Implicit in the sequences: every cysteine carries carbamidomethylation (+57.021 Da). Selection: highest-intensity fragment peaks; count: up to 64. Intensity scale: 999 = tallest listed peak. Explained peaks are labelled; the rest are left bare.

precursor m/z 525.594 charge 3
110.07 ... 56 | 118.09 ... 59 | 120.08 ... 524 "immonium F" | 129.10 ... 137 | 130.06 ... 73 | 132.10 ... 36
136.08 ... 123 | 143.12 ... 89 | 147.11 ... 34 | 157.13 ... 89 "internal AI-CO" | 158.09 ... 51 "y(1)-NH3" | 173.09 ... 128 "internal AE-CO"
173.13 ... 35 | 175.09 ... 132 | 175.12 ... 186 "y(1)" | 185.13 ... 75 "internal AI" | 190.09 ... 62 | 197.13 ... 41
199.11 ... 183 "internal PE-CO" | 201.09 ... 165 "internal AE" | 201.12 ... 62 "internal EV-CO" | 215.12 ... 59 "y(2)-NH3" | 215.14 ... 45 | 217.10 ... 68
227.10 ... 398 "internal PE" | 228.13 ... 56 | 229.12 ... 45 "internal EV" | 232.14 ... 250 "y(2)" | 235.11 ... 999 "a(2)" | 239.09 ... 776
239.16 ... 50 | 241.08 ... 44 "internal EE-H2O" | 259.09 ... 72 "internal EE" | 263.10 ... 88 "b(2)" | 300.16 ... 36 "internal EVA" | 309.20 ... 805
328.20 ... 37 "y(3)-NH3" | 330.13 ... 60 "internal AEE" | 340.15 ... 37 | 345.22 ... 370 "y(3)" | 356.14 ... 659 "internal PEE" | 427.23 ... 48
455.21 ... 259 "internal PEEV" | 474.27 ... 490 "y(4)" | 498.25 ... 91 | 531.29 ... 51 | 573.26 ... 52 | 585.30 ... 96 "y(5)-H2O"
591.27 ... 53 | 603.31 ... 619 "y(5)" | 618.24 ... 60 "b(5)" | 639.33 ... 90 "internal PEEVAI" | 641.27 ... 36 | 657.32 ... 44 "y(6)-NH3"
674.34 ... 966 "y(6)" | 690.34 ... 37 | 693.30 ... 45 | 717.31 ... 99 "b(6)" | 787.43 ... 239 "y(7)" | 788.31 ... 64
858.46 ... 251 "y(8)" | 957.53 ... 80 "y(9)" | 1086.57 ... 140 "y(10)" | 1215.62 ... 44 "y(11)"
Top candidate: DFPEEVAIAEELGR - 99%
Mods: none
Elemental formula: C69H107N17O25
Calculated mass: 1573.7624 Da
Bond coverage: 12 of 13
Neutral mass: 1573.760 Da
Order taken from the database: D1-F2

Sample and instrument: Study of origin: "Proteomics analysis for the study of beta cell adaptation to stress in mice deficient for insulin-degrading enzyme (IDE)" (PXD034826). The sample material stems from Mus musculus. Digestion of the proteins employed trypsin. Instrument: timsTOF. Note that fragments of known charge are reported as if singly charged.